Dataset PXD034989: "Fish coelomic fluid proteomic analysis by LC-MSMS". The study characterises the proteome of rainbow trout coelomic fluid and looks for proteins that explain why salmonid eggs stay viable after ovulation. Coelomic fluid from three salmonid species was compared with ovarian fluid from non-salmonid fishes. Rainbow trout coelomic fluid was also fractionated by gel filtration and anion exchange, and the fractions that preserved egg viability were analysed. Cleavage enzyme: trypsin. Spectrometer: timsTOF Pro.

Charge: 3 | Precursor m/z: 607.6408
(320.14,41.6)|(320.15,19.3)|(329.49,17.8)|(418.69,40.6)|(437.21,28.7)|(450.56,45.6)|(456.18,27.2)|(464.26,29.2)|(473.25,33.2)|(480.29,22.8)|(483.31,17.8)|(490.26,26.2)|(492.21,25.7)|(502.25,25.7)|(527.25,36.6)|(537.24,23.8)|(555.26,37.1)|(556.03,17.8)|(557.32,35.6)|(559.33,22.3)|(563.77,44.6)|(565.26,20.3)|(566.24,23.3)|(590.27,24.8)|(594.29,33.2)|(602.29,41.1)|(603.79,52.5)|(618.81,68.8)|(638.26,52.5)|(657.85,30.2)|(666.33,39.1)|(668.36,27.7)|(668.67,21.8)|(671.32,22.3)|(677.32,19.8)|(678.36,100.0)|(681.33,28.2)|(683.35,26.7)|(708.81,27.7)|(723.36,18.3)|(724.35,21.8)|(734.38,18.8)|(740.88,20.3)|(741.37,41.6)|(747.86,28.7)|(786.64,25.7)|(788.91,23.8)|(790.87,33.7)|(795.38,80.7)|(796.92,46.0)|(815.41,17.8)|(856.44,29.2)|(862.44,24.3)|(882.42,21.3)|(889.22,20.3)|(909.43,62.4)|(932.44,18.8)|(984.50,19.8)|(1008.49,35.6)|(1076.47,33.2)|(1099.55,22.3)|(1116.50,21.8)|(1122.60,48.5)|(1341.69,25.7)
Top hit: VEVEDKLVNEGEVSFK (confidence 90%)
Modified residues: none
Theoretical neutral mass: 1819.9204 Da
Share of listed intensity explained: 15%
Observed mass: 1819.901 Da
Order not shown by the fragments: V1-E2, V3-L7, G11-E12, V13-K16
Assignments:
m/z 795.38: y_7
m/z 909.43: y_8
m/z 796.92: y_14^2+
m/z 666.33: y_6
m/z 1008.49: y_9
m/z 480.29: y_4
m/z 671.32: b_12^2+